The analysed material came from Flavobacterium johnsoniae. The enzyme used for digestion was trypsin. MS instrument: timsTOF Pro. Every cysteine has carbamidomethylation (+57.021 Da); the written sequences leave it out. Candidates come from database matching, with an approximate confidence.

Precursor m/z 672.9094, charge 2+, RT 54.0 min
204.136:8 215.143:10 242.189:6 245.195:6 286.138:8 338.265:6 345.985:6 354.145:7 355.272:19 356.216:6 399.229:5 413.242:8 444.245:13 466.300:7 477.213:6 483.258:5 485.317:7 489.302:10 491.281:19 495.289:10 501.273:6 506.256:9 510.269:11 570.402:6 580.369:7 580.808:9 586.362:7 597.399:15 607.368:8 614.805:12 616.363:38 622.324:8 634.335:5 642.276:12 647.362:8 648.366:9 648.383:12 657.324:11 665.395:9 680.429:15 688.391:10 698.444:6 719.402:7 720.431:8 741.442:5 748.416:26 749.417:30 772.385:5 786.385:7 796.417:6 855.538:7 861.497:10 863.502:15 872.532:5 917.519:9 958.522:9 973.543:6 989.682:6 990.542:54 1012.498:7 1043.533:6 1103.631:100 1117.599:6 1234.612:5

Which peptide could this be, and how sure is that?
- IKIEITGVSTVGK	confident

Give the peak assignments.
204.136 -> y2; 491.281 -> y5; 647.362 -> y7; 748.416 -> y8; 861.497 -> y9; 990.542 -> y10; 1103.631 -> y11; 616.363 -> y12(2+); 242.189 -> b2; 355.272 -> b3; 597.399 -> b5; 698.444 -> b6; 607.368 -> y12-H2O(2+); 466.300 -> b4-H2O; 580.369 -> b5-NH3; 680.429 -> b6-H2O; 356.216 -> internal IEI